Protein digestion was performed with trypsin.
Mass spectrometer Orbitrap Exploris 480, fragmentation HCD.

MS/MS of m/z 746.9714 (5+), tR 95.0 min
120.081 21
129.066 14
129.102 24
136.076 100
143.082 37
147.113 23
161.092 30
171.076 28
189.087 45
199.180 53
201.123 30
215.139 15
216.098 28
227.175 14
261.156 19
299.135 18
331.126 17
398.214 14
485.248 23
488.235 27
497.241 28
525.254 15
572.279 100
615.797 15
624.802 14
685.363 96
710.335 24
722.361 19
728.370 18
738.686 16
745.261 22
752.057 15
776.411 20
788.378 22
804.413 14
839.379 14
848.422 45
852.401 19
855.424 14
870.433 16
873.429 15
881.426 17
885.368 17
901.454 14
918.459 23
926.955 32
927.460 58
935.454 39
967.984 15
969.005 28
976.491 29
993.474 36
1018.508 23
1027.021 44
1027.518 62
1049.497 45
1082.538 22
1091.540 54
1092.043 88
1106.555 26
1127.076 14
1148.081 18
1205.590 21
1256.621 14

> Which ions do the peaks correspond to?
| m/z | ion |
|---|---|
| 129.102 | y1-H2O |
| 136.076 | immonium Y |
| 147.113 | y1 |
| 161.092 | a2 |
| 171.076 | b2-H2O |
| 189.087 | b2 |
| 201.123 | int. TV |
| 215.139 | int. TL |
| 216.098 | int. NT |
| 261.156 | y2 |
| 299.135 | b3-H2O |
| 331.126 | int. NTD |
| 398.214 | y3 |
| 485.248 | y4 |
| 488.235 | b8-H2O++ |
| 497.241 | b8++ |
| 525.254 | y9++ |
| 572.279 | y5 |
| 685.363 | y6 |
| 710.335 | b12-NH3++ |
| 848.422 | y7 |
| 881.426 | b15-H2O++ |
| 918.459 | y17-NH3++ |
| 926.955 | y17++ |
| 927.460 | y17++ M+1 |
| 935.454 | y8 |
| 967.984 | y18-NH3++ |
| 976.491 | y18++ |
| 993.474 | b8 |
| 1018.508 | y19-NH3++ |
| 1027.021 | y19++ |
| 1027.518 | y19++ M+1 |
| 1049.497 | y9 |
| 1082.538 | y20-H2O++ |
| 1091.540 | y20++ |
| 1092.043 | y20++ M+1 |
| 1106.555 | b9 |
| 1148.081 | y21++ |
| 1205.590 | y22++ |

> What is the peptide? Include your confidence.
STQQYRQTLNTDIETVSSRATTSLNSYISSHNK (prob. 99%)

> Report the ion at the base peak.
The annotation at m/z 136.076 is immonium Y, which stands for the immonium ion of tyrosine.

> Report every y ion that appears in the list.
y1, y2, y3, y4, y5, y6, y7, y8, y9, y17, y18, y19, y20, y21 and y22.

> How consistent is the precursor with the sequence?
The error is +0.3 ppm, given a calculated m/z of 746.9712.

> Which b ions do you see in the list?
b2, b8 and b9.